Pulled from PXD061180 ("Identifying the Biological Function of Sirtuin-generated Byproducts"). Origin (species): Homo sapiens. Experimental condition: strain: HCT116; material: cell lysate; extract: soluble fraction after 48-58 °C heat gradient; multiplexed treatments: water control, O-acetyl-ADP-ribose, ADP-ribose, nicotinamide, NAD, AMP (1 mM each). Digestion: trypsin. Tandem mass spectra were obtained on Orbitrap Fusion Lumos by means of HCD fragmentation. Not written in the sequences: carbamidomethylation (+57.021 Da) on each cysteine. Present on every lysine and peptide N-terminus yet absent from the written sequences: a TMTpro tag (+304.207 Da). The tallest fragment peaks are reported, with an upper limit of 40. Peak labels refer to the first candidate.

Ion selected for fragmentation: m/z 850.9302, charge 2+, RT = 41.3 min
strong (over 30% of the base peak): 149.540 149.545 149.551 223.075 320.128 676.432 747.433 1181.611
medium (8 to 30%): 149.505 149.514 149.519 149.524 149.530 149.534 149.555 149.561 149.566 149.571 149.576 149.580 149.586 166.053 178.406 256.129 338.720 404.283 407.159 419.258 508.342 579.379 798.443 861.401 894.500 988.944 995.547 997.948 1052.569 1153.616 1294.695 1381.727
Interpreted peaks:
166.053 → y1
223.075 → y2
256.129 → y3-64
320.128 → y3
404.283 → b1
407.159 → y4
747.433 → b5
894.500 → b6
995.547 → b7
1052.569 → b8
1153.616 → a9
1181.611 → b9
1294.695 → b10
1381.727 → b11
Ranked matches: {"VTNGAFTGEISPGM[Oxidation]": 0.99}
Elemental formula: C67[13C]7H118N16[15N]2O25S
Monoisotopic mass: 1699.8412 Da
Error: +2.7 ppm
Matched intensity: 37%
Bond coverage: 10 of 13
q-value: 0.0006
Source protein: Triosephosphate isomerase (TPI1, P60174)
Position in protein: 70-83
Precursor neutral mass: 1699.846 Da
Peptide ends: one end was not made by the enzyme
Stretches of unproven order: T2-A5